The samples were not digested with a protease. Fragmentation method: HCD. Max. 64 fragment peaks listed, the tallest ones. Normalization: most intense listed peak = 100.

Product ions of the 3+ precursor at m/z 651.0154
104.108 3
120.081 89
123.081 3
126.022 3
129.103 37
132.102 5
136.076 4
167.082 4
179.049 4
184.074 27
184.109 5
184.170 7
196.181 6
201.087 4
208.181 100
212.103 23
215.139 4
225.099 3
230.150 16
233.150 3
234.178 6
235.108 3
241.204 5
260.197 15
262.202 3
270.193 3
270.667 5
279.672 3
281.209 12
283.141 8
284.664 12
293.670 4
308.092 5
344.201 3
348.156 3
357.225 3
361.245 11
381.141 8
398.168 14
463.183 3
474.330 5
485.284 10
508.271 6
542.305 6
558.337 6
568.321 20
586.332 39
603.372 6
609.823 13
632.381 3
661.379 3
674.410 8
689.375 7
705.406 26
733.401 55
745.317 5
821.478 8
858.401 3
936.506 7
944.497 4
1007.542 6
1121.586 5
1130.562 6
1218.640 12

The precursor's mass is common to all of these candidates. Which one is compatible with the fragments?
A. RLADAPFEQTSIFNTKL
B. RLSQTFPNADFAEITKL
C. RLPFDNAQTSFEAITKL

It is B, RLSQTFPNADFAEITKL.

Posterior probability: 0.99
Marked peaks: imm F = 120.081, b6 = 733.401, b5 = 586.332, a6 = 705.406, int. PN = 212.103, b5-H2O = 568.321, int. TK = 230.150, y2 = 260.197, int. PNAD = 398.168, y11^2 = 609.823, b5-H2O^2 = 284.664, y11 = 1218.640, y3 = 361.245, b4 = 485.284, y6 = 674.410, int. PNA = 283.141, y7 = 821.478, y8 = 936.506, y5 = 603.372, b10 = 1130.562, y9 = 1007.542, b9^2 = 508.271, a5 = 558.337, y4 = 474.330, y10 = 1121.586, int. PN-CO = 184.109, y1 = 132.102, int. AE = 201.087, b5^2 = 293.670, int. IT = 215.139, b8 = 944.497, int. DFAE = 463.183, b2 = 270.193, int. FAE = 348.156, b3 = 357.225